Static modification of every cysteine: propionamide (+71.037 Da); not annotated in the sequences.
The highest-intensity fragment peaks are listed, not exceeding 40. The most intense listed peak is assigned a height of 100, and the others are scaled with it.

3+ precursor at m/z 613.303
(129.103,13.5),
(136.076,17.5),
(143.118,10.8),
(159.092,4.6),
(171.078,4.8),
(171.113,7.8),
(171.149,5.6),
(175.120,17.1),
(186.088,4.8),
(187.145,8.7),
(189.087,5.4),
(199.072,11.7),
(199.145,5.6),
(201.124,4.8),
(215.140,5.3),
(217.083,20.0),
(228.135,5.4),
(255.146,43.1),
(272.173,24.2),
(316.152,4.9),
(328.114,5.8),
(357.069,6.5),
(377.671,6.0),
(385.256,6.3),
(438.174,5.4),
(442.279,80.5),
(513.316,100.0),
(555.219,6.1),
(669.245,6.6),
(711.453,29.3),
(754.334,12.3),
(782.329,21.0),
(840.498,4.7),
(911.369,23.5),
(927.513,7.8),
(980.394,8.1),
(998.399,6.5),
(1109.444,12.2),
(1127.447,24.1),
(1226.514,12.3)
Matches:
  GQDHCGIESEVVAGIPR | confident, 99%
Modifications: only the fixed ones
Chemical formula: C76H124N24O27S
Monoisotopic mass: 1836.8788 Da
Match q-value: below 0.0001
Source protein: Cathepsin B (CTSB, P07858)
Protein positions: 315-331
Residues the ladder does not order: G1-Q2, D3-H4, C5-G6
Matched peaks: 143.12 [internal GI-CO]; 171.11 [internal GI]; 171.15 [internal VV-CO]; 175.12 [y1]; 186.09 [b2]; 189.09 [internal ES-CO]; 199.07 [internal ES-H2O]; 199.15 [internal VV]; 217.08 [internal ES]; 228.14 [internal VAG]; 255.15 [y2-NH3]; 272.17 [y2]; 316.15 [internal SEV]; 385.26 [y3]; 438.17 [b4]; 442.28 [y4]; 513.32 [y5]; 555.22 [b10-H2O++]; 669.25 [b6]; 711.45 [y7]; 754.33 [a7]; 782.33 [b7]; 840.50 [y8]; 911.37 [b8]; 980.39 [b9-H2O]; 998.40 [b9]; 1109.44 [b10-H2O]; 1127.45 [b10]; 1226.51 [b11]

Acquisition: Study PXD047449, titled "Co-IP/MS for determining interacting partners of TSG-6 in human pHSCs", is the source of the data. Source species: Homo sapiens. The sample: material: primary hepatic stellate cells; treatment: vehicle (PBS); time: 1 h; extract: anti-His tag co-immunoprecipitation. Peptides were generated by digestion with trypsin. Recorded with HCD fragmentation (instrument: Orbitrap Fusion).